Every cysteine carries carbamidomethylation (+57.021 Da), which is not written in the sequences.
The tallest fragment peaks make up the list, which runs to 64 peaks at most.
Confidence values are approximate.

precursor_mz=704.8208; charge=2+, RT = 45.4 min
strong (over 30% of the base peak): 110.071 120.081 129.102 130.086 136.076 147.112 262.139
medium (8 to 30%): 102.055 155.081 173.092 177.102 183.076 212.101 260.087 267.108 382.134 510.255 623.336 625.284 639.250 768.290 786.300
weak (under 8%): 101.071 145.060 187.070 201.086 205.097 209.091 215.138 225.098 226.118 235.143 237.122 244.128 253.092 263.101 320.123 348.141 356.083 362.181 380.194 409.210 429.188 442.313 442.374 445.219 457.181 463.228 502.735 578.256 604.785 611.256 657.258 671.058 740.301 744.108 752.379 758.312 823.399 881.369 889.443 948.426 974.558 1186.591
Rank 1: EAGFDHEITFDK [very strong]
Molecular formula: C63H89N15O22 | Calculated mass: 1407.6307 Da | Error: -2.6 ppm | Cleavages seen: 9 of 11 | Protein: Lipoprotein (HMPREF9195_01444, A0AA87NQL0)
What each peak is: 102.06 -> a(1), 110.07 -> Imm-H, 120.08 -> Imm-F, 129.10 -> y(1)-H2O, 130.09 -> y(1)-NH3, 147.11 -> y(1), 173.09 -> a(2), 177.10 -> internal GF-CO, 183.08 -> b(2)-H2O, 201.09 -> b(2), 205.10 -> internal GF, 215.14 -> internal IT, 225.10 -> internal DH-CO, 244.13 -> y(2)-H2O, 253.09 -> internal DH, 262.14 -> y(2), 263.10 -> internal FD, 267.11 -> internal HE, 320.12 -> internal GFD, 362.18 -> internal HEI-H2O, 380.19 -> internal HEI, 382.13 -> internal DHE, 409.21 -> y(3), 445.22 -> y(7)++, 457.18 -> internal GFDH, 502.74 -> y(8)++, 510.26 -> y(4), 604.79 -> y(10)++, 623.34 -> y(5), 639.25 -> b(6)-H2O, 657.26 -> b(6), 752.38 -> y(6), 758.31 -> a(7), 768.29 -> b(7)-H2O, 786.30 -> b(7), 881.37 -> b(8)-H2O, 889.44 -> y(7)

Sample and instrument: The sample: material: cell pellet. The digestion used trypsin. The data come from Q Exactive.